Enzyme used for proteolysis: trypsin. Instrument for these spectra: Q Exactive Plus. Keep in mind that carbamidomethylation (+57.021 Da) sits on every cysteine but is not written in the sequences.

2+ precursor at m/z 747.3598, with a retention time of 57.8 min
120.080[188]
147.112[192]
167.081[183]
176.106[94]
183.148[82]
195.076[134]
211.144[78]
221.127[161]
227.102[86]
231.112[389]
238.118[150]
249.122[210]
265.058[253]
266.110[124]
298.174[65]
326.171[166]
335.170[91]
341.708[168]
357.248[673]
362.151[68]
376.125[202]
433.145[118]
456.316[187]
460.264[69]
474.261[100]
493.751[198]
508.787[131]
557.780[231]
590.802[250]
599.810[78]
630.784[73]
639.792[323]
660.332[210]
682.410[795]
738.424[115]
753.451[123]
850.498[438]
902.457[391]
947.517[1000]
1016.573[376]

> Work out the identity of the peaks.
147.112 [y(1)], 357.248 [y(3)], 456.316 [y(4)], 682.410 [y(6)], 341.708 [y(6)++], 753.451 [y(7)], 850.498 [y(8)], 557.780 [y(10)++], 249.122 [b(2)], 460.264 [y(9)-H3PO4++], 1016.573 [y(10)-H3PO4], 508.787 [y(10)-H3PO4++], 231.112 [b(2)-H2O], 362.151 [b(3)-H2O], 221.127 [a(2)], 183.148 [int. PL-CO], 211.144 [int. PL], 227.102 [int. PE], 265.058 [int. PS[+79.9663]], 326.171 [int. PEV], 433.145 [int. PS[+79.9663]PA], 120.080 [immonium F]

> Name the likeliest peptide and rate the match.
FTMPS[+79.9663]PAPEVPLK (0.99)

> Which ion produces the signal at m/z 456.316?
m/z 456.316 corresponds to y(4), i.e. the last 4 residues (VPLK), charge 1+.